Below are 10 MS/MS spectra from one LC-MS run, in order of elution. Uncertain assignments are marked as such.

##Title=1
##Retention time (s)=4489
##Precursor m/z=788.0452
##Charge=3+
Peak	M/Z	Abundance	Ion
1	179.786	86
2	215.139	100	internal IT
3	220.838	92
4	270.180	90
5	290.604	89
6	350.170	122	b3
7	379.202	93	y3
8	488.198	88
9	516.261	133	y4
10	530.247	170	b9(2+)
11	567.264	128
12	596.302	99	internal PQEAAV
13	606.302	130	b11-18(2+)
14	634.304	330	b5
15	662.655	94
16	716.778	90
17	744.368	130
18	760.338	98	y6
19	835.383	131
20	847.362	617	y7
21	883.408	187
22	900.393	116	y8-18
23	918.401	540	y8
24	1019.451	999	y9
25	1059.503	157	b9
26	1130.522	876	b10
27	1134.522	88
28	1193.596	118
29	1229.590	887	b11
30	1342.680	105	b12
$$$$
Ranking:
1. SVYFHPQEAAVITASEDHTMK picked at isotope +1	99%
Chemical formula: C104H157N27O34S; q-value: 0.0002

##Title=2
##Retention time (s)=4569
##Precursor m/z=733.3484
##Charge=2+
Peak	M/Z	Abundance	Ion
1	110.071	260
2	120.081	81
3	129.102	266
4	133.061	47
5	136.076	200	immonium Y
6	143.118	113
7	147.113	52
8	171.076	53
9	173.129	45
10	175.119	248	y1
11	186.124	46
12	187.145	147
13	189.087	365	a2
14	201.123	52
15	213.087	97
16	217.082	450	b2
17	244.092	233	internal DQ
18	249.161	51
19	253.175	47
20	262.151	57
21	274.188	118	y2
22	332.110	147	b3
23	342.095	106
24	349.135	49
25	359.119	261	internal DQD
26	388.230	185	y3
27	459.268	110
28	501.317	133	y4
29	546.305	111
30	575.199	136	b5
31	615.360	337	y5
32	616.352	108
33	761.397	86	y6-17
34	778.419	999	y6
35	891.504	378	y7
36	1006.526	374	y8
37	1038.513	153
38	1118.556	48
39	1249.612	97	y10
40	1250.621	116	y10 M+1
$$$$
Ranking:
1. SEDQDIYNLNVR	99%
Chemical formula: C61H96N18O24; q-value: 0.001

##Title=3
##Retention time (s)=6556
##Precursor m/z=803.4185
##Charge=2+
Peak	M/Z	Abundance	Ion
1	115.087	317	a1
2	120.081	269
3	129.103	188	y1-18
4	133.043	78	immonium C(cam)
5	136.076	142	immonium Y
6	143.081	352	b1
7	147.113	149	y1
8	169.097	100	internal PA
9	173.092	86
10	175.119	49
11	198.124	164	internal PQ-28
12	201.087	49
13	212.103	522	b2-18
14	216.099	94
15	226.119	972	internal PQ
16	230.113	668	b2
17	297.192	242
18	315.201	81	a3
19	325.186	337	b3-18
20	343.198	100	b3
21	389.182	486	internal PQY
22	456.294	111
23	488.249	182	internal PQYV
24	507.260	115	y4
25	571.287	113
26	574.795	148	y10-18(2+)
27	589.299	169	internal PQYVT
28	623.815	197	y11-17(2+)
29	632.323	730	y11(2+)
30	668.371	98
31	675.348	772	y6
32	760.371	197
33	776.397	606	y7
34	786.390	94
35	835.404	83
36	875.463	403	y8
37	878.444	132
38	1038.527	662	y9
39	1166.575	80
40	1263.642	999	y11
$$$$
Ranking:
1. (+43.01)-VSLPQYVTPAC(+57.02)SIK	85%
Chemical formula: C71H116N18O22S; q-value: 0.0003

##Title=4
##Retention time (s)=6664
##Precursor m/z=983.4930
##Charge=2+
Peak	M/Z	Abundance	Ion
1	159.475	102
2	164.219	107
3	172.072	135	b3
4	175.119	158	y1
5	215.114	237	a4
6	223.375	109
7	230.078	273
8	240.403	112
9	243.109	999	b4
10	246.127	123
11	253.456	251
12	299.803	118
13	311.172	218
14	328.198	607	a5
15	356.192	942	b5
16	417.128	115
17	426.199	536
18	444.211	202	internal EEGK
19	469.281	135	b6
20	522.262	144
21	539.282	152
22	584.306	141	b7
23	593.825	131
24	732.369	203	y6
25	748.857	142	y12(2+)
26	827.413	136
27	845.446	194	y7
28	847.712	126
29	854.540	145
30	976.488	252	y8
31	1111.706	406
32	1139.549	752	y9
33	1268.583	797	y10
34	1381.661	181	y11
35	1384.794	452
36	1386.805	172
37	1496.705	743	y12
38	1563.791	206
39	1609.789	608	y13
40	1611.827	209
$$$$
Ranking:
1. GGGAILDIEYMLNEEGKR picked at isotope +1	99%
Chemical formula: C84H137N23O29S; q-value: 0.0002

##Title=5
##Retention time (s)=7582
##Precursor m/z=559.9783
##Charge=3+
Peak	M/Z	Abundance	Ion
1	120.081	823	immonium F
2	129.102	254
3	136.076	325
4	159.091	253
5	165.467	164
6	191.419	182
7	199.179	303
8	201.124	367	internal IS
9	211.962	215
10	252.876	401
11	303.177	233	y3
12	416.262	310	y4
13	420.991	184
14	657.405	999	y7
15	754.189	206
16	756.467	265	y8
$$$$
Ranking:
1. FGC(+57.02)ISSGVLVGALLAGR picked at isotope +1	90%
Chemical formula: C74H125N21O21S; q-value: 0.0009

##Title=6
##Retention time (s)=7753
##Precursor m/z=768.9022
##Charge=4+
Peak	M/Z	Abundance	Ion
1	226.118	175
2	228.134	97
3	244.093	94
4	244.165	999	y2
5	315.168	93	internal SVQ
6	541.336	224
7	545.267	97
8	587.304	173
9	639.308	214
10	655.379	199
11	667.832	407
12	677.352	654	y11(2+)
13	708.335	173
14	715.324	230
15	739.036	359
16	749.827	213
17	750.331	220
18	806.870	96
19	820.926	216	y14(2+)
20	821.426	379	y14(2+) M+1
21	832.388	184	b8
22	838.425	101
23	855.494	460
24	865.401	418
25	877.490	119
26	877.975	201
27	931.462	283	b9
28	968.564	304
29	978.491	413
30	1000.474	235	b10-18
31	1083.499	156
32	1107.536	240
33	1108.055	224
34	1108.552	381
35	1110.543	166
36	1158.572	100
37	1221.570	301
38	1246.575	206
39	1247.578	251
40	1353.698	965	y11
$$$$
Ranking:
1. IKDMDATGVSVQALSTVPVMFSYWAKPK picked at isotope +3	60%

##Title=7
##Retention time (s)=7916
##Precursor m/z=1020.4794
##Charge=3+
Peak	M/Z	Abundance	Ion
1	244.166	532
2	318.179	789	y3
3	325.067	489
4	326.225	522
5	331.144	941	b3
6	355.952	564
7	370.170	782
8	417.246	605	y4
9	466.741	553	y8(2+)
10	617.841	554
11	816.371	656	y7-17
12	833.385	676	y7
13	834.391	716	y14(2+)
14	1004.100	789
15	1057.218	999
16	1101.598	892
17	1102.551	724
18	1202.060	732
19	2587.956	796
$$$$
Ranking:
1. C(+57.02)AVVFDDAIATVEFVNC(+57.02)QSVQC(+57.02)QVNGK picked at isotope +1	55%

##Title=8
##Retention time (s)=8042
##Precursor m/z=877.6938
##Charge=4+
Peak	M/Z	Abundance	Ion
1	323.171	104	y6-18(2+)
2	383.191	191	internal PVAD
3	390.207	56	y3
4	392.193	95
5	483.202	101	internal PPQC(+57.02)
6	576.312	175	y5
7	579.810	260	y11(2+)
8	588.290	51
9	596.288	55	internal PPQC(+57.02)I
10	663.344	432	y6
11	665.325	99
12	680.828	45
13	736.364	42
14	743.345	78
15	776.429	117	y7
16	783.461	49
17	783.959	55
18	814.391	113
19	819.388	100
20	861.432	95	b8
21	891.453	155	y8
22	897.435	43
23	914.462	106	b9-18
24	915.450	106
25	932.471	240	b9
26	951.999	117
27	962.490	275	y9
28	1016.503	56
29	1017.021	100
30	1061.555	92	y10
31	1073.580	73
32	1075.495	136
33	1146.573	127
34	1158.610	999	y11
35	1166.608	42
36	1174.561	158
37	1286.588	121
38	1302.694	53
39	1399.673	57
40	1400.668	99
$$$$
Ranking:
1. LFTALDEAAPPQC(+57.02)IFATNTSSIPVADISSVTNR picked at isotope +1	85%
Chemical formula: C153H244N40O52S; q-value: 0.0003

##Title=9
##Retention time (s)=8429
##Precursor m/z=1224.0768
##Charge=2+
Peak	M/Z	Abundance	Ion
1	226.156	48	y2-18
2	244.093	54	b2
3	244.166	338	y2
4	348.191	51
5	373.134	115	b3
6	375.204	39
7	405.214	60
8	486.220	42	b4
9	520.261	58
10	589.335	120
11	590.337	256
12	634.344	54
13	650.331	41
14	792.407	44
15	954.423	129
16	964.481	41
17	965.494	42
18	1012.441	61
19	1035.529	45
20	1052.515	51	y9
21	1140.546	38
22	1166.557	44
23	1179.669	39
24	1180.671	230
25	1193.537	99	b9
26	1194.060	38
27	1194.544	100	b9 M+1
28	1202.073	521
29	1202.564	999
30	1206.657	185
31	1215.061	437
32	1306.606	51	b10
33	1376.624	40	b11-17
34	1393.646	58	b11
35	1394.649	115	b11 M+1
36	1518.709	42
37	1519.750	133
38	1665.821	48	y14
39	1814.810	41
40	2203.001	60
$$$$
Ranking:
1. DQELFFFHELSPGSC(+57.02)FFLPK picked at isotope +2	90%
Chemical formula: C117H161N25O31S; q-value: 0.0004

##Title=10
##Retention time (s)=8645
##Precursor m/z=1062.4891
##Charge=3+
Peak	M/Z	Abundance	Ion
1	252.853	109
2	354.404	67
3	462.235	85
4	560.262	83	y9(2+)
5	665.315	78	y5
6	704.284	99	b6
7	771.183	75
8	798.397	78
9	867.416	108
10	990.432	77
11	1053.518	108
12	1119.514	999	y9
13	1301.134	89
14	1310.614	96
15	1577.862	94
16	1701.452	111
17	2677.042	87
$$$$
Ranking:
1. AC(+57.02)MNQVLAMQTGQELM(+15.99)EIPEEVC(+57.02)LMNK picked at isotope +2	30%
2. AC(+57.02)MNQVLAM(+15.99)QTGQELMEIPEEVC(+57.02)LMNK picked at isotope +2	25%
Localization is not certain.

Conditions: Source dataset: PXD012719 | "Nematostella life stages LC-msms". Sample from Nematostella vectensis. Proteins were proteolysed with trypsin. For these measurements the instrument was Q Exactive and fragmentation was done by HCD.